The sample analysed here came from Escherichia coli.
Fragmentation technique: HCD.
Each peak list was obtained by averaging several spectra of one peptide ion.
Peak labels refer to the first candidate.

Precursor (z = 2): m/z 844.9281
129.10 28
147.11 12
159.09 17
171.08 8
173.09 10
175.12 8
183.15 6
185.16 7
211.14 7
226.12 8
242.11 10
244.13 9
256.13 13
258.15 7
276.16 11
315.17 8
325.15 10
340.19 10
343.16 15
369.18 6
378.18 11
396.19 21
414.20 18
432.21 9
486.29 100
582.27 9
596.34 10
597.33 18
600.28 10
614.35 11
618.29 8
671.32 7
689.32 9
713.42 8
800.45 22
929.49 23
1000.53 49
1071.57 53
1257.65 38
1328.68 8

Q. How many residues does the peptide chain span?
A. Residues: 16.

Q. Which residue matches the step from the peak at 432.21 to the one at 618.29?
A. The two peaks differ by 186.08; this matches tryptophan (W), residue mass 186.08.

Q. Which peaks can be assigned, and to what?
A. 147.11 y1, 276.16 y2, 486.29 y4, 614.35 y5, 713.42 y6, 800.45 y7, 929.49 y8, 1000.53 y9, 1071.57 y10, 1257.65 y11, 1328.68 y12, 173.09 b2, 432.21 b5, 618.29 b6, 689.32 b7, 129.10 y1-H2O, 258.15 y2-H2O, 596.34 y5-H2O, 597.33 y5-NH3, 256.13 b3-H2O, 343.16 b4-H2O, 414.20 b5-H2O, 600.28 b6-H2O, 671.32 b7-H2O, 183.15 int PL-CO, 211.14 int PL, 226.12 int QP, 315.17 int SVQ, 340.19 int PLE, 159.09 immonium W

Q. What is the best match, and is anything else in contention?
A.
1. ATTSAWAAESVQPLEK (confidence 99%)

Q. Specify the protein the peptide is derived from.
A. Ecotin (eco, P23827), residues 14 to 29.

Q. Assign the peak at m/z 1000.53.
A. The peak at m/z 1000.53 is assigned to y9, which represents the last 9 residues (AESVQPLEK), charge 1+.

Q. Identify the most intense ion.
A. The annotation at m/z 486.29 is y4, which stands for the last 4 residues (PLEK), charge 1+.

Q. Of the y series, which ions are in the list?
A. y1, y2, y4, y5, y6, y7, y8, y9, y10, y11 and y12.